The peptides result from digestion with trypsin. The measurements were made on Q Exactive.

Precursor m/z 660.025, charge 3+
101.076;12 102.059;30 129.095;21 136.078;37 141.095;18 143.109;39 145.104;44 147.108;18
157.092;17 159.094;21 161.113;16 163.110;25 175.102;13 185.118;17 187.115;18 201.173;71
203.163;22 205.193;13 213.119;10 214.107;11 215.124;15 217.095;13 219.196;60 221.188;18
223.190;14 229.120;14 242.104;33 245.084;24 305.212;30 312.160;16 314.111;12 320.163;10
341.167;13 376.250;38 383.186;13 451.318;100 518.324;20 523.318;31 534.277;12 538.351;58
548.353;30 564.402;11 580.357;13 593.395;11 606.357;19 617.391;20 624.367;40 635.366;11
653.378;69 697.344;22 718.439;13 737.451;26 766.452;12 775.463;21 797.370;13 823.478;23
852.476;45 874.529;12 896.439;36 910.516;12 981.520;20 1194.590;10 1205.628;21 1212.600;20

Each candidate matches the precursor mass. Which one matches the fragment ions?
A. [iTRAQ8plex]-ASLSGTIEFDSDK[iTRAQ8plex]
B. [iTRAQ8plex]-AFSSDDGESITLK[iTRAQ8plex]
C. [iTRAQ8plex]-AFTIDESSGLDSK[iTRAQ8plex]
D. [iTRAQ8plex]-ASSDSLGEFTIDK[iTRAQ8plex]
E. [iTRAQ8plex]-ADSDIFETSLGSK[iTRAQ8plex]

Option C: [iTRAQ8plex]-AFTIDESSGLDSK[iTRAQ8plex].

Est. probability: 99%
Assigned peaks: cleaved tag = 305.21 | b1 = 376.25 | y1 = 451.32 | b2 = 523.32 | y2 = 538.35 | b3-H2O = 606.36 | b3 = 624.37 | y3-H2O = 635.37 | y3 = 653.38 | b4 = 737.45 | y5 = 823.48 | b5 = 852.48 | y6 = 910.52 | b6 = 981.52 | b9-H2O = 1194.59 | b9 = 1212.60